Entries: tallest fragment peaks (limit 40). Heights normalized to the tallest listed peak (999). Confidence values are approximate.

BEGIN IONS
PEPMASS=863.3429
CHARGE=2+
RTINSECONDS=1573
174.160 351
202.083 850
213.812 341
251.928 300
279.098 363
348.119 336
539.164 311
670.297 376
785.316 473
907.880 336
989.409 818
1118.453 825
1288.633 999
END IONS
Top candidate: SNENYEGFDFC[Carbamidomethyl]SEK (prob. 90%)
Chemical formula: C73H100N18O29S
Theoretical neutral mass: 1724.6624 Da
Precursor error: +5.1 ppm
Intensity explained: 50%
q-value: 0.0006
Peak identities: 670.297 (y5) | 785.316 (y6) | 989.409 (y8) | 1118.453 (y9) | 202.083 (b2)

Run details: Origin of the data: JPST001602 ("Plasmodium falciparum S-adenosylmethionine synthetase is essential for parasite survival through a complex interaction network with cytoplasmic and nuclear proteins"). Sample details: organism: Plasmodium falciparum; strain: NF54; extract: streptavidin pull-down of biotinylated proteins; method: nanoLC-MS/MS Orbitrap Exploris 480 DDA positive mode. Digest: trypsin. The experiment used HCD for fragmentation.